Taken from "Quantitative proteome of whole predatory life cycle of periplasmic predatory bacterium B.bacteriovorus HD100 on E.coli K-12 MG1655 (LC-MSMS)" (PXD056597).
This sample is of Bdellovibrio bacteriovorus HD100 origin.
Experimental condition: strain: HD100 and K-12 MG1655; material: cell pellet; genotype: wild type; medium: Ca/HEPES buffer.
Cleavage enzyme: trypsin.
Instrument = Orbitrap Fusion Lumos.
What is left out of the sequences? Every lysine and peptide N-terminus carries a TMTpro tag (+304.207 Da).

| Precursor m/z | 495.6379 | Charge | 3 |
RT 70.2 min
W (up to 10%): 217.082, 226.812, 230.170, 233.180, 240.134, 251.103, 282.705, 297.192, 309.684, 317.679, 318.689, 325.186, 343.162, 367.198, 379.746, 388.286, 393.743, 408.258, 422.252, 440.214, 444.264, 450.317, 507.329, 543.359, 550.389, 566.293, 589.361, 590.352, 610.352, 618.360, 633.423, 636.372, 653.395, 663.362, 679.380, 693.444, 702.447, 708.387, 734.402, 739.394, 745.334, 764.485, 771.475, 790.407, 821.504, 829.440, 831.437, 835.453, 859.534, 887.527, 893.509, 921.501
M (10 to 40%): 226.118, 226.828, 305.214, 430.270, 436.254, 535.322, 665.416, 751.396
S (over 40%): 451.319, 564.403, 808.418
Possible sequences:
1. MISDGILK: very high, 98%
PTMs: only the fixed ones
Chemical formula: C54[13C]14H119N11[15N]4O18S
Mass error: -0.7 ppm
Share of listed intensity explained: 53%
Protein match: Adventurous gliding motility protein S (AZI85_03975, A0A150WLB4)
Taxon: Bdellovibrio bacteriovorus
Precursor neutral mass: 1483.892 Da
Peak identities: 282.705 y2^2; 305.214 tag ion; 408.258 a1; 436.254 b1; 451.319 y1; 564.403 y2; 618.360 b3-H2O; 636.372 b3; 751.396 b4; 790.407 b5-H2O; 808.418 b5; 893.509 a6; 921.501 b6